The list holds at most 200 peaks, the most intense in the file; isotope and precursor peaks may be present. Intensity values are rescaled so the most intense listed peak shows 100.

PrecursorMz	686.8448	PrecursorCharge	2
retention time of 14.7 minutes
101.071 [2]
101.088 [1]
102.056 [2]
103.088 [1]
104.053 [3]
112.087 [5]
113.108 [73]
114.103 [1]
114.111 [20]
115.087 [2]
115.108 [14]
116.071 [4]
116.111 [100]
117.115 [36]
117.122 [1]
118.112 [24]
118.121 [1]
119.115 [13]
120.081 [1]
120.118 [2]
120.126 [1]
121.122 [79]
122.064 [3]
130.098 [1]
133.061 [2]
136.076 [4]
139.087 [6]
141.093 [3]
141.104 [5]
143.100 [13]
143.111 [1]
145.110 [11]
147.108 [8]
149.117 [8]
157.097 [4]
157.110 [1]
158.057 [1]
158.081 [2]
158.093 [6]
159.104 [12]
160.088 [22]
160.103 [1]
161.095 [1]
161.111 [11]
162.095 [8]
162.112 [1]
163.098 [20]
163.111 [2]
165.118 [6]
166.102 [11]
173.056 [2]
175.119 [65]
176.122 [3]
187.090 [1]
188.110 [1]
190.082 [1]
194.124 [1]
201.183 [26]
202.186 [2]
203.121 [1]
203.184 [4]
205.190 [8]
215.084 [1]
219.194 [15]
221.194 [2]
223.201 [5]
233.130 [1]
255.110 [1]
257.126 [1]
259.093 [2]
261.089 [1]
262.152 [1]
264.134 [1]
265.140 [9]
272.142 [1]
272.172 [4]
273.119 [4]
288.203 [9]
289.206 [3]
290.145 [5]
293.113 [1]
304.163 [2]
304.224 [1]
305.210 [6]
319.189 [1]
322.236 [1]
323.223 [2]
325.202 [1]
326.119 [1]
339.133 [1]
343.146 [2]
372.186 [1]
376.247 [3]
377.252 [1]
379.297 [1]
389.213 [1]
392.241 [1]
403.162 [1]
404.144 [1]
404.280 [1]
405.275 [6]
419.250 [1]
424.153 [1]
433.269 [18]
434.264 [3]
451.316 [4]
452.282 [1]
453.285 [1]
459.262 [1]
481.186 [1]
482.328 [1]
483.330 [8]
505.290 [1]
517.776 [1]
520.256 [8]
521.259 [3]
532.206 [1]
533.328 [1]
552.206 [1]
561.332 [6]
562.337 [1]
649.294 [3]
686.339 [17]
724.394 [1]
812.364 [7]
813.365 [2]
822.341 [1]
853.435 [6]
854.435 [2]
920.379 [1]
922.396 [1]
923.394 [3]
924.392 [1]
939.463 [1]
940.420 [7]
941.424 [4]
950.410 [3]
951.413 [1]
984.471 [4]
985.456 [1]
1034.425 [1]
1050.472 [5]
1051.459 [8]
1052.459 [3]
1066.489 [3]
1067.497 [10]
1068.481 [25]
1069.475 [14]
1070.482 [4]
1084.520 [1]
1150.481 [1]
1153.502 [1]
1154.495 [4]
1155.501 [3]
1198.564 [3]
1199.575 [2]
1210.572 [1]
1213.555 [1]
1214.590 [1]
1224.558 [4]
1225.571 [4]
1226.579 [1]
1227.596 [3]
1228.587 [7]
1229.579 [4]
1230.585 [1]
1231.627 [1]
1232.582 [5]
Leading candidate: [+304.2054]-QQYEMVDR
Match confidence: 99%
Alternative assignments: -
Modifications: an iTRAQ 8-plex tag on the N-terminus; Molecular formula: C51[13C]7H93N16[15N]O19S; Cleavages seen: 7 of 7; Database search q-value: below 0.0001; Taxon: Acanthochromis polyacanthus; Measured neutral mass: 1371.675 Da; Order not fixed by the main ion series: none
Explained peaks:
101.071: Imm-Q
102.056: Imm-E
104.053: Imm-M
112.087: Imm-R-NH3
113.108: tag reporter
114.103: tag reporter
114.111: tag reporter
115.108: tag reporter
116.111: tag reporter
117.115: tag reporter
117.122: tag reporter
118.112: tag reporter
118.121: tag reporter
119.115: tag reporter
120.118: tag reporter
121.122: tag reporter
136.076: Imm-Y
157.110: y1-H2O
158.093: y1-NH3
175.119: y1
176.122: y1 13C
273.119: y2-NH3
290.145: y2
305.210: tag ion
372.186: y3-NH3
389.213: y3
405.275: a1
424.153: YEM internal
433.269: b1
520.256: y4
521.259: y4 13C
533.328: a2
561.332: b2
562.337: b2 13C
649.294: y5
724.394: b3
812.364: y6
813.365: y6 13C
853.435: b4
854.435: b4 13C
922.396: y7-H2O
923.394: y7-NH3
924.392: y7-NH3 13C
940.420: y7
941.424: y7 13C
984.471: b5
1198.564: b7
1199.575: b7 13C

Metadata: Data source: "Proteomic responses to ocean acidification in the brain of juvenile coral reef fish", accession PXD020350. Sampled organism(s): Acanthochromis polyacanthus. Sample details: material: whole brain; time: juvenile, 5 weeks old; extract: protein, tryptic peptides, SCX fractionated; mixed channels: control and elevated CO2 (short-term, long-term, inter-generational) for sensitive and tolerant parental phenotypes. The peptides come from proteins digested with trypsin. Which instrument? Q Exactive HF.